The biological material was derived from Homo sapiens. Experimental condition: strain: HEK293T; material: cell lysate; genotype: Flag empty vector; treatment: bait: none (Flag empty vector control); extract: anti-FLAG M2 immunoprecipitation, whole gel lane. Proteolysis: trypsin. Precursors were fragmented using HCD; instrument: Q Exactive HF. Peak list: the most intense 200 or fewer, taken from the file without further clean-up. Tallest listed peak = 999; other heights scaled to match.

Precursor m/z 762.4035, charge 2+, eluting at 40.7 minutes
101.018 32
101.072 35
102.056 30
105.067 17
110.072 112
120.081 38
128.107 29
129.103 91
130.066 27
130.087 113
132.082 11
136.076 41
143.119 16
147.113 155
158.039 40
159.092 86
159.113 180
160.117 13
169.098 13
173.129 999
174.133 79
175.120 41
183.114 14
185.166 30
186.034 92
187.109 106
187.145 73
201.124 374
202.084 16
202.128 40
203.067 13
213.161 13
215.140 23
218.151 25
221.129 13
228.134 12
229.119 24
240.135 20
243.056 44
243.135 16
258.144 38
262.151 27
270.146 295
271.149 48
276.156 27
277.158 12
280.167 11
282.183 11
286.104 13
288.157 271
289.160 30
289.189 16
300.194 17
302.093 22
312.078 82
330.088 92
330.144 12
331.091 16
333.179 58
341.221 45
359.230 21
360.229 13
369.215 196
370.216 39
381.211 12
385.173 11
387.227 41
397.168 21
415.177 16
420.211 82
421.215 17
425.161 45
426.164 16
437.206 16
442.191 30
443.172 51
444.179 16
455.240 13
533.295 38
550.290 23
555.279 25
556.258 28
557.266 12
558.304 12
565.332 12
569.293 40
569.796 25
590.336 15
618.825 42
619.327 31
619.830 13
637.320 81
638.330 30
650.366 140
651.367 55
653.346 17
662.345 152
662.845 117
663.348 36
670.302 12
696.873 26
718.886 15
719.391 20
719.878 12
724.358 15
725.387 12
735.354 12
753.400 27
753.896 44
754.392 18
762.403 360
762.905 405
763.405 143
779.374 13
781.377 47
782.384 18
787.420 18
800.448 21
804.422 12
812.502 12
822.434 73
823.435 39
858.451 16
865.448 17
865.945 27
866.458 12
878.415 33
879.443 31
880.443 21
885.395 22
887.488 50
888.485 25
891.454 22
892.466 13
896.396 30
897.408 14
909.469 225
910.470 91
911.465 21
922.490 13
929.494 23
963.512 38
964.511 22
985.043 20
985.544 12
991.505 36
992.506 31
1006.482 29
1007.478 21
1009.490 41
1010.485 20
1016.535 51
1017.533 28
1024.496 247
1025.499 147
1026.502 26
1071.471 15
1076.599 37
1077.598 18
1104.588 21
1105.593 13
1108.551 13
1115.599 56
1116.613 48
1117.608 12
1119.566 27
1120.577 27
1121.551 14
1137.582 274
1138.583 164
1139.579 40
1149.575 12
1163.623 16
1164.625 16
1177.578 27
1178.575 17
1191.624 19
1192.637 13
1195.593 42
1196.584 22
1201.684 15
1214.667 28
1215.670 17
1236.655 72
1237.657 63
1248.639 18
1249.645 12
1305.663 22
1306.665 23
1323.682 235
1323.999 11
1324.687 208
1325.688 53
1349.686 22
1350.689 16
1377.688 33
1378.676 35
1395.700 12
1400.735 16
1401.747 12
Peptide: SISVIDSPGILSGEK with a sodium ion in place of a proton (+21.982 Da) (unlocalised) (confidence 0.90)
Taxon: Homo sapiens
Assignments: y1 = 147.113, y2 = 276.156, y3 = 333.179, y4 = 420.211, y5 = 533.295, y8 = 800.448, y9 = 887.488, y10 = 1024.496, y11 = 1137.582, y11^2 = 569.293, y12 = 1236.655, y12^2 = 618.825, y13 = 1323.682, y13^2 = 662.345, y14^2 = 718.886, b2 = 201.124, b3 = 288.157, b4 = 387.227, b6 = 637.320, b7 = 724.358, b9 = 878.415, b10 = 991.505, b11 = 1104.588, b12 = 1191.624, b13 = 1248.639, b14 = 1377.688, y1-H2O = 129.103, y1-NH3 = 130.087, y2-H2O = 258.144, y10-H2O = 1006.482, y11-H2O = 1119.566, y13-H2O = 1305.663, y13-NH3 = 1306.665, y13-H2O^2 = 653.346, b2-H2O = 183.114, b3-H2O = 270.146, b4-H2O = 369.215, a2 = 173.129, a4 = 359.230, a10 = 963.512, a11 = 1076.599, precursor-H2O^2 = 753.400, precursor-NH3^2 = 753.896, precursor^2 = 762.403, int. SV-CO = 159.113, int. SV-H2O = 169.098, int. VI-CO = 185.166, int. SV = 187.109, int. VI = 213.161, int. ISV-H2O = 282.183, int. ISV = 300.194, immonium E = 102.056, int. SV-CO iso1 = 160.117, a2 iso1 = 174.133, b2 iso1 = 202.128, b3-H2O iso1 = 271.149, y2 iso1 = 277.158, b3 iso1 = 289.160, b4-H2O iso1 = 370.216, y4 iso1 = 421.215, y11^2 iso1 = 569.796, y12^2 iso1 = 619.327, y12^2 iso2 = 619.830, y13^2 iso1 = 662.845, y13^2 iso2 = 663.348, y14^2 iso1 = 719.391, precursor-NH3^2 iso1 = 754.392, precursor^2 iso1 = 762.905, precursor^2 iso2 = 763.405, y9 iso1 = 888.485, a10 iso1 = 964.511, b10 iso1 = 992.506, y10-H2O iso1 = 1007.478, y10 iso1 = 1025.499, y10 iso2 = 1026.502, a11 iso1 = 1077.598, b11 iso1 = 1105.593, y11-H2O iso1 = 1120.577, y11 iso1 = 1138.583, y11 iso2 = 1139.579, b12 iso1 = 1192.637, y12 iso1 = 1237.657, b13 iso1 = 1249.645, y13 iso1 = 1324.687, y13 iso2 = 1325.688